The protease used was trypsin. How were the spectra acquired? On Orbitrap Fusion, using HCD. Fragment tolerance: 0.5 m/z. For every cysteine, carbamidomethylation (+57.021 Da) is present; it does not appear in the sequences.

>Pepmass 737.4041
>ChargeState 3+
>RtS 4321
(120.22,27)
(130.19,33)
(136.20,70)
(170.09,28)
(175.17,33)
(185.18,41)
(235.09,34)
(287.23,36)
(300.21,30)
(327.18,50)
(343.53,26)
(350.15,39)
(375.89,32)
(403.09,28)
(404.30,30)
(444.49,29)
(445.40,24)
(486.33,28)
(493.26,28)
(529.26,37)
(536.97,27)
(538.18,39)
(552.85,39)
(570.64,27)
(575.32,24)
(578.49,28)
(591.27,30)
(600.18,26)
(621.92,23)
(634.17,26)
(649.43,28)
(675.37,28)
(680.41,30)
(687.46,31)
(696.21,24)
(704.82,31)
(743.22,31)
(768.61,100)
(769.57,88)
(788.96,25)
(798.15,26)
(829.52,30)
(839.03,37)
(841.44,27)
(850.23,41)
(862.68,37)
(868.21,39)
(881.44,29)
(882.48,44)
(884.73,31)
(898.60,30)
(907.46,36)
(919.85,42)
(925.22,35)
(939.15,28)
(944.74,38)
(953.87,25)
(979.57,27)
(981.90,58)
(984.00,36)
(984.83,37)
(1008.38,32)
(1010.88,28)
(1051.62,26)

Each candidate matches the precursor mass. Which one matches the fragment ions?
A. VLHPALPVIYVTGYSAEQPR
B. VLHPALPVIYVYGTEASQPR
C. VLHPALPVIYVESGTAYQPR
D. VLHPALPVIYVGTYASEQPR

Candidate A: VLHPALPVIYVTGYSAEQPR. Compare the matched b and y ions: 13 for A, 7 for B, 7 for C and 11 for D.

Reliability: high, 99%
Assigned peaks: 136.20 = imm Y, 882.48 = y16 2+, 850.23 = y7, 185.18 = a2, 350.15 = b3, 529.26 = y4, 907.46 = y8, 175.17 = y1, 1008.38 = y9, 687.46 = y6, 841.44 = b16 2+, 600.18 = y5